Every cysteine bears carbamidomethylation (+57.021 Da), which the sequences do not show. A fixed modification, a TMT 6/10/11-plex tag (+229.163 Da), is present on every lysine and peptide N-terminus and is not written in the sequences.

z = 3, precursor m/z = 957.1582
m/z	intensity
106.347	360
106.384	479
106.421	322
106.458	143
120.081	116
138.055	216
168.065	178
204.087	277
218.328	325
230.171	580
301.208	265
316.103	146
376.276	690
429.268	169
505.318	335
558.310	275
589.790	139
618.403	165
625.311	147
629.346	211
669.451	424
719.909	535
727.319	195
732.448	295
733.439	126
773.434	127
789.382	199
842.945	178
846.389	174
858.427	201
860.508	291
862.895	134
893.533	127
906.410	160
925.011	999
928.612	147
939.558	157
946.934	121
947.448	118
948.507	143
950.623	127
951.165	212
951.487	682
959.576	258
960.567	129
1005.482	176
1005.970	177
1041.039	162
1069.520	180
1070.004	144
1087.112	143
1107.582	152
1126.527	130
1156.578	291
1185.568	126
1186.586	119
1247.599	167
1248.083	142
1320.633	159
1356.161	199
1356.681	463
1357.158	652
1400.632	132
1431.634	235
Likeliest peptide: unknown

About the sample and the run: The sample was taken from Rattus norvegicus. Proteins were proteolysed with trypsin. Peptides were fragmented with HCD and the spectra were recorded on Q Exactive HF.